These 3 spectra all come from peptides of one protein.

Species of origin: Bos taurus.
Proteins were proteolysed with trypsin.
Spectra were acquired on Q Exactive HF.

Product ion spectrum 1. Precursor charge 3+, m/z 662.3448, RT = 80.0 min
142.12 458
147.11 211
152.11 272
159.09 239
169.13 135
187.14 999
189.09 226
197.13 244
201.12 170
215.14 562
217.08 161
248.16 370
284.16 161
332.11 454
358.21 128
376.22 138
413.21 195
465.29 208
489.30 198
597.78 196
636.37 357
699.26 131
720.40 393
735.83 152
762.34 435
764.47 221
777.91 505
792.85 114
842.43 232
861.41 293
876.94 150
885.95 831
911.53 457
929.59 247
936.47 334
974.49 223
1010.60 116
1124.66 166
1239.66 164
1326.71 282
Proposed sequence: LTSEDLSDNVFKFLQTK
Estimated confidence: 0.99
Fragment matches: [(187.14, "a2"), (885.95, "y15²⁺"), (215.14, "b2"), (777.91, "y13²⁺"), (911.53, "y7"), (332.11, "internal SED"), (720.40, "y12²⁺"), (248.16, "y2"), (636.37, "y5"), (936.47, "y16²⁺"), (1326.71, "y11"), (197.13, "b2-H2O"), (842.43, "y14²⁺"), (189.09, "internal TS"), (764.47, "y6"), (147.11, "y1"), (489.30, "y4"), (201.12, "internal LS"), (1124.66, "y9"), (1239.66, "y10"), (284.16, "b3-H2O"), (217.08, "internal SE"), (876.94, "y15-H2O²⁺"), (376.22, "y3"), (358.21, "y3-H2O"), (1010.60, "y8")]

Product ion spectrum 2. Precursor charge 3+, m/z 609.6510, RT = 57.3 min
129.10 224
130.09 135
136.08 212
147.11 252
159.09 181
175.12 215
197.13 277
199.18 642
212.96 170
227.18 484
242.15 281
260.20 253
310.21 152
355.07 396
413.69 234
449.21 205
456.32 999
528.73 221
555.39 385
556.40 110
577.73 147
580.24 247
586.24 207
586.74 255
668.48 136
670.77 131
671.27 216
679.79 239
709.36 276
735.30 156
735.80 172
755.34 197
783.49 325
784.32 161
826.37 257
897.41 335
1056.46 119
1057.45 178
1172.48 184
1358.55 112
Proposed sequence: IM(+15.99)EHVEAAM(+15.99)DLVPVLK
Estimated confidence: 0.99
Fragment matches: [(456.32, "y4"), (555.39, "y5"), (897.41, "b8"), (783.49, "y7"), (197.13, "b2-CH4SO"), (826.37, "b7"), (260.20, "y2"), (147.11, "y1"), (580.24, "b10²⁺"), (413.69, "b7²⁺"), (129.10, "y1-H2O"), (449.21, "b8²⁺"), (755.34, "b6"), (310.21, "internal LVP"), (668.48, "y6"), (130.09, "y1-NH3")]

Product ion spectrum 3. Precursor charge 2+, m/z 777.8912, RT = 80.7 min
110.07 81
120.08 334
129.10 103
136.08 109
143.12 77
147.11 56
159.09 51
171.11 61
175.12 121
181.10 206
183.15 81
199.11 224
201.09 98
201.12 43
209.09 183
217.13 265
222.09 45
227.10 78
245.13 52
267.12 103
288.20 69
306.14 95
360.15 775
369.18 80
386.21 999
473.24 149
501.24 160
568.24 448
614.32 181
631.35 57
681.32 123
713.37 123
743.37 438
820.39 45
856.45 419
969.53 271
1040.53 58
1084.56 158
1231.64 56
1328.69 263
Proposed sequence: EPPFDLIELDPNR
Estimated confidence: 0.99
Fragment matches: [(386.21, "y3"), (360.15, "internal PFD"), (568.24, "b5-H2O"), (743.37, "y6"), (856.45, "y7"), (120.08, "imm(F)"), (969.53, "y8"), (217.13, "internal PF-CO"), (1328.69, "y11"), (199.11, "a2"), (209.09, "b2-H2O"), (614.32, "y5"), (501.24, "y4"), (1084.56, "y9"), (473.24, "internal PFDL"), (713.37, "y12²⁺"), (681.32, "b6-H2O"), (175.12, "y1"), (306.14, "b3-H2O"), (369.18, "y3-NH3"), (227.10, "b2"), (1231.64, "y10"), (245.13, "internal PF")]

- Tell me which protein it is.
  Dimethylglycine dehydrogenase (DMGDH, F1MDJ6).

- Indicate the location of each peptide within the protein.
  IMEHVEAAMDLVPVLK (345-360), EPPFDLIELDPNR (419-431), LTSEDLSDNVFKFLQTK (644-660).

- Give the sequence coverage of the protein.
  Coverage: 46 of 899 residues, 5%.